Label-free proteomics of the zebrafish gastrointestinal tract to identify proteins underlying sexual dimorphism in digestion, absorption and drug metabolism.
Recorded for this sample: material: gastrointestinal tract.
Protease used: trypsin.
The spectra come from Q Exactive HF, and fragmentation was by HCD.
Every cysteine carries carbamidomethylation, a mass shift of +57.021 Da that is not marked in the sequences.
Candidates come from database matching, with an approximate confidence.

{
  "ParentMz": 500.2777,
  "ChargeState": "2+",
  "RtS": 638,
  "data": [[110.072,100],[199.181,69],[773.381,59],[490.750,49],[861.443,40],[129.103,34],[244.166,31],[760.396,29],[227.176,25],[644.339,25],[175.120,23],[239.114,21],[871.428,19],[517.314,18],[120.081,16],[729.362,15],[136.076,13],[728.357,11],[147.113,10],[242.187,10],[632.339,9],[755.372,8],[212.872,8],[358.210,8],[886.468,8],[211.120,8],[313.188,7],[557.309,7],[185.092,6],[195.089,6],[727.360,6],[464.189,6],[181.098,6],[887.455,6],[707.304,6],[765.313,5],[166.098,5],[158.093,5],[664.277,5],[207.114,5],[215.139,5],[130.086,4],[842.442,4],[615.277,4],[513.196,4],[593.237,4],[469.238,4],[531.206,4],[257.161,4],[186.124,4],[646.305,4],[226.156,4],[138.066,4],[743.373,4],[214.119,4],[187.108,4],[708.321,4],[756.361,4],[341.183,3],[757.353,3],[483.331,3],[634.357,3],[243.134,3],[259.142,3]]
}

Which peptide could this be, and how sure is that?
LLESAQNPK (very strong)

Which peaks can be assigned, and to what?
* 147.113 = y1
* 244.166 = y2
* 358.210 = y3
* 557.309 = y5
* 644.339 = y6
* 773.381 = y7
* 886.468 = y8
* 227.176 = b2
* 129.103 = y1-H2O
* 130.086 = y1-NH3
* 226.156 = y2-H2O
* 341.183 = y3-NH3
* 469.238 = y4-NH3
* 755.372 = y7-H2O
* 756.361 = y7-NH3
* 199.181 = a2

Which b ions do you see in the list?
b2.